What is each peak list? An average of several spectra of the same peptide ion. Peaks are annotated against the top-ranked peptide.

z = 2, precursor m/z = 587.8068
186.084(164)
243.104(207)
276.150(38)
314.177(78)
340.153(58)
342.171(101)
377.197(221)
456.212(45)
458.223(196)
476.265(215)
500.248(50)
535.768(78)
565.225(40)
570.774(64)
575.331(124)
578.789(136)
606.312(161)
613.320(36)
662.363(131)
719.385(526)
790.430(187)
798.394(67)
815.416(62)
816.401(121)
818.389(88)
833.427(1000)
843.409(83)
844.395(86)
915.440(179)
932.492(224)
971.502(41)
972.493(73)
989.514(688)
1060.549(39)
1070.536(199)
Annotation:
mz,ion
276.150,y2+ +EK
377.197,y3+ +T
476.265,y4+ +V
575.331,y5+ +V
662.363,y6+ +S
719.385,y7+ +G
833.427,y8+ +N
932.492,y9+ +V
989.514,y10+ +G
1060.549,y11+ +A
186.084,b2+ +NA
243.104,b3+ +G
342.171,b4+ +V
456.212,b5+ +N
798.394,b9+
815.416,y8-H2O+
816.401,y8-NH3+
971.502,y10-H2O+
972.493,y10-NH3+
314.177,a4+
578.789,parent-H2O++
Plausible peptides: {"NAGVNGSVVTEK": "99%"}
Molecular formula: C48H83N15O19
Theoretical neutral mass: 1173.5990 Da
Order not shown by the fragments: E11-K12

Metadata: Taxonomy: Zea mays. For these spectra the fragmentation method was CID.